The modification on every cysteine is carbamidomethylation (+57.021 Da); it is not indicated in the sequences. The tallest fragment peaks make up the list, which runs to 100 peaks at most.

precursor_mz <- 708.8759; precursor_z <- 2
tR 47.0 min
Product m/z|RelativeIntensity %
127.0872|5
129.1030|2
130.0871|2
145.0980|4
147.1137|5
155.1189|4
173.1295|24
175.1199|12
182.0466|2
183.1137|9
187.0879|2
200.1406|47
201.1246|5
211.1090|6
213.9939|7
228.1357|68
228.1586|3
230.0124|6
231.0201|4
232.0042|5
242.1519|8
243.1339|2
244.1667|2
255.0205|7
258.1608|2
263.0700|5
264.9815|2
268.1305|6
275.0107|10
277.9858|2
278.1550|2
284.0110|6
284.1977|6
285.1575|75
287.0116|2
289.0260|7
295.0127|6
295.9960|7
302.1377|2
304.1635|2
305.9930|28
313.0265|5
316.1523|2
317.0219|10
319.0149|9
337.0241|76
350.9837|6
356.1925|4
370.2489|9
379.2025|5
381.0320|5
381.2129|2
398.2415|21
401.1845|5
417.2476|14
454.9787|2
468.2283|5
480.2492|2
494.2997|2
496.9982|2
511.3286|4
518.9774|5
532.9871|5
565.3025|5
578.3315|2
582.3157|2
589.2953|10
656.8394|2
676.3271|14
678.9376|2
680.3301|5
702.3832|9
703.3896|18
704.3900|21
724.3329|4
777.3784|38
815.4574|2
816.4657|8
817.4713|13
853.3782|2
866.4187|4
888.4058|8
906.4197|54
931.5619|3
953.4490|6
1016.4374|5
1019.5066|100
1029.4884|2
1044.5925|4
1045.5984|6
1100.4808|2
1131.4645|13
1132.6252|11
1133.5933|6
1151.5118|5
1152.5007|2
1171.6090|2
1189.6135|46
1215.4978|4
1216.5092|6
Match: NLGIIETSGDIER - 0.99
Theoretical neutral mass: 1415.7256 Da
Intensity explained: 52%
Bonds covered: 10 of 12
From protein: Glycerol kinase 2 (GK2, Q14410)
Location: 335-347
Species: Homo sapiens
Neutral mass: 1415.737 Da
Ions assigned: 175.1199 = y1 +R, 304.1635 = y2 +E, 417.2476 = y3 +I, 589.2953 = y5 +GD, 676.3271 = y6 +S, 777.3784 = y7 +T, 906.4197 = y8 +E, 1019.5066 = y9 +I, 1189.6135 = y11 +GI, 228.1357 = b2 +NL, 285.1575 = b3 +G, 398.2415 = b4 +I, 511.3286 = b5 +I, 888.4058 = y8-H2O, 1171.6090 = y11-H2O, 211.1090 = b2-NH3, 268.1305 = b3-NH3, 381.2129 = b4-NH3, 494.2997 = b5-NH3, 200.1406 = a2, 370.2489 = a4, 243.1339 = int(IE), 284.1977 = int(LGI)

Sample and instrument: Taxon: Homo sapiens. These are HCD spectra.